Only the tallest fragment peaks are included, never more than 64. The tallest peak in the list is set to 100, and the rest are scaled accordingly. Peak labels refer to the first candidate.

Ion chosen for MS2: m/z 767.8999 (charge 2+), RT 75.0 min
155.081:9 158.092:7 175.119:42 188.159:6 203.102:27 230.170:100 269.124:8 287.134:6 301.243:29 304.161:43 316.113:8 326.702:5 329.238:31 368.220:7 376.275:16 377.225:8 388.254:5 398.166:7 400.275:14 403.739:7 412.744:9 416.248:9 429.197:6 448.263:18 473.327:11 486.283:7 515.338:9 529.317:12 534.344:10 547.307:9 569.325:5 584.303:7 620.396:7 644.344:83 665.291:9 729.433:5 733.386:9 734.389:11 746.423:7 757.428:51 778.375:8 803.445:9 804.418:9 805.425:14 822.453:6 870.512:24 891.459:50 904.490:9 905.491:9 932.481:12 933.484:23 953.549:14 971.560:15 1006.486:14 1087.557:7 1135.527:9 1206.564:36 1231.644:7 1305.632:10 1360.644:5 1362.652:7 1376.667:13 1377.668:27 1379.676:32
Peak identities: 175.119 -> y1; 304.161 -> y2; 665.291 -> y5; 778.375 -> y6; 891.459 -> y7; 1006.486 -> y8; 1135.527 -> y9; 1206.564 -> y10; 329.238 -> b1; 400.275 -> b2; 529.317 -> b3; 644.344 -> b4; 757.428 -> b5; 870.512 -> b6; 971.560 -> b7; 1231.644 -> b9; 158.092 -> y1-NH3; 287.134 -> y2-NH3; 953.549 -> b7-H2O; 301.243 -> a1; 729.433 -> a5; 316.113 -> AED internal; 429.197 -> AEDI internal; 230.170 -> cleaved tag
Best candidate: [TMT6plex]-VAEDIITMEER (0.99)
Modified residues: a TMT 6/10/11-plex tag on the N-terminus
Elemental formula: C62[13C]4H112N15[15N]O23S
Calculated mass: 1533.7911 Da
Precursor error: -3.8 ppm
Explained intensity: 60%
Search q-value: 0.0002

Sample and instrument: Organism(s): Drosophila melanogaster. Recorded for this sample: run type: fraction series; strain: w1118; material: thorax (skeletal muscle), male; mixed conditions: age 1 week and 8 weeks; fraction: 2. Protein digestion was performed with trypsin. Peptides were fragmented with HCD and the spectra were recorded on Orbitrap Fusion.